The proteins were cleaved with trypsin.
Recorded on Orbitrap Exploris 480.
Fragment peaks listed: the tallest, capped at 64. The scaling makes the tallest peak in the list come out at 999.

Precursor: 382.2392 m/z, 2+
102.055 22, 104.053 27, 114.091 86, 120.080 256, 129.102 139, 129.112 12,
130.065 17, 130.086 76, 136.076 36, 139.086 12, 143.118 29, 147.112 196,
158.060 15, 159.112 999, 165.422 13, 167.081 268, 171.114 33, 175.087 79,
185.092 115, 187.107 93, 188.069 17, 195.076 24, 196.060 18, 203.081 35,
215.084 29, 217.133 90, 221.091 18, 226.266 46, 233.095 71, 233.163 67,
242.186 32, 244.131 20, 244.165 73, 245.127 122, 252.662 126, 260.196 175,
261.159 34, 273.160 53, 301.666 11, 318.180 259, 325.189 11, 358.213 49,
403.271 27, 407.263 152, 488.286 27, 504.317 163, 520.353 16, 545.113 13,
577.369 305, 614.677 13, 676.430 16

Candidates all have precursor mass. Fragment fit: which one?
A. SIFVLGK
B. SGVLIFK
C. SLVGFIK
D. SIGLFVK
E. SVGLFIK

E. Matched b and y ions per candidate: 2 for A, 5 for B, 4 for C, 2 for D and 7 for E.

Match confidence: 98%
Assignments: immonium F 120.080, y1-H2O 129.102, y1-NH3 130.086, int GL-CO 143.118, y1 147.112, a2 159.112, int GL 171.114, b2 187.107, int LF-CO 233.163, y2-H2O 242.186, b3 244.131, y2 260.196, int LF 261.159, int GLF 318.180, y3 407.263, y5 577.369, y6 676.430